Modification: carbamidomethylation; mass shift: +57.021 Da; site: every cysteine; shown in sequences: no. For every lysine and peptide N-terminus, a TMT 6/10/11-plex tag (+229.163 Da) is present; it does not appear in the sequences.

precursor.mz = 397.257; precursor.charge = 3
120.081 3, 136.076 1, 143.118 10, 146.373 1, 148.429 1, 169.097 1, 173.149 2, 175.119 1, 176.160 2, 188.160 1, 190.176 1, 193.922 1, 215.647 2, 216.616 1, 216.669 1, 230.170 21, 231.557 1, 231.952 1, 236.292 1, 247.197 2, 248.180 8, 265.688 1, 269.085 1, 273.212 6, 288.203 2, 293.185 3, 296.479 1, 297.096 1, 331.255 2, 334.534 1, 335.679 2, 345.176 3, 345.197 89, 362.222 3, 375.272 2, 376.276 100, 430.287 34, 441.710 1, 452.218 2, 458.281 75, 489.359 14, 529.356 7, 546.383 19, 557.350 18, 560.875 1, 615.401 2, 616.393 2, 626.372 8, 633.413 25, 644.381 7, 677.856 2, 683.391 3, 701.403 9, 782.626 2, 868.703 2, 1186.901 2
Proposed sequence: DIVSGLK
Reliability: 0.75
Next best: DLVSGLK [0.20]
Neutral mass: 1188.749 Da
Peak identities (top candidate): 376.276 is y1, 345.197 is b1, 458.281 is b2, 430.287 is a2, 633.413 is y4, 230.170 is intact tag, 546.383 is y3, 557.350 is b3, 489.359 is y2, 701.403 is b5, 626.372 is b4-H2O, 644.381 is b4, 529.356 is a3, 683.391 is b5-H2O, 615.401 is y4-H2O

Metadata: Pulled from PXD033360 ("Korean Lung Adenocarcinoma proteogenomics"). Source organism: Homo sapiens. Conditions of this sample: material: lung tissue; clinical group: never-smoker lung adenocarcinoma without EGFR or ALK alteration; extract: tryptic peptides, high-pH reversed-phase fraction, global proteome; fraction: 12. Digestion of the proteins employed trypsin. Instrument: Q Exactive; fragmentation: HCD.